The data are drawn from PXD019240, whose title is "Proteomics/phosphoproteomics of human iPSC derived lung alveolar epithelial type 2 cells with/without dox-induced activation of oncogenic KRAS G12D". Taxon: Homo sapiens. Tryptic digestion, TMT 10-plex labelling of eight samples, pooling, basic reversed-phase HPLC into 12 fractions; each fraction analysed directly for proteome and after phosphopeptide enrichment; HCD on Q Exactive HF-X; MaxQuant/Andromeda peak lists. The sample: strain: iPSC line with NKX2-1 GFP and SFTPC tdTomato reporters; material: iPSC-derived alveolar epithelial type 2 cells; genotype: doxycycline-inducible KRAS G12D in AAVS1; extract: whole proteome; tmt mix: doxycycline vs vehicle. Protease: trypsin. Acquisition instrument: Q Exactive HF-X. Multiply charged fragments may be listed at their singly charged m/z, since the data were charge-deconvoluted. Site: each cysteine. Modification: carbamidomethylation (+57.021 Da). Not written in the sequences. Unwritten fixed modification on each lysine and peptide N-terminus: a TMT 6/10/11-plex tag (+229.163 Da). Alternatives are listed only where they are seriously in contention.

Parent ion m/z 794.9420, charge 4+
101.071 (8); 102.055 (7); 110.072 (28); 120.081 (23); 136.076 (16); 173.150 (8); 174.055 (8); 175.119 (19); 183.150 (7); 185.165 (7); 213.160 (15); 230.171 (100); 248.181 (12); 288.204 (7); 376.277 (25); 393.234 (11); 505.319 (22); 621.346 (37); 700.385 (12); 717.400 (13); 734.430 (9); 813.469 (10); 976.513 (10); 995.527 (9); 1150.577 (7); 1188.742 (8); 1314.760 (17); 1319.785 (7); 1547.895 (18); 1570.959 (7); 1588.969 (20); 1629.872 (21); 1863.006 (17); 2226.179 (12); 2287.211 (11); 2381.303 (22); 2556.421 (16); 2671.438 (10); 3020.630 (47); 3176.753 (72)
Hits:
* YLDIPKMLDAEDIVGTARPDEK (confidence 99%)
Modifications: only the fixed ones
Molecular formula: C133[13C]12H237N30[15N]3O43S
Monoisotopic mass: 3175.7407 Da
Mass error: -0.6 ppm
Protein: Alpha-actinin-1 (ACTN1, P12814)
Location: 215-236
Precursor neutral mass: 3175.739 Da
Order taken from the database: P5-K6, L8-D9, A10-D12, I13-R18, P19-D20
Fragment ions: y1 (376.28), y2 (505.32), y4 (717.40), y10 (1314.76), y13 (1629.87), y19 (2556.42), y20 (2671.44), b1 (393.23), b3 (621.35), b4 (734.43), b6 (1188.74), b7 (1319.79), b9 (1547.90), b12 (1863.01), b5-H2O (813.47), parent (3176.75), imm(E) (102.06), imm(Y) (136.08), whole tag (230.17)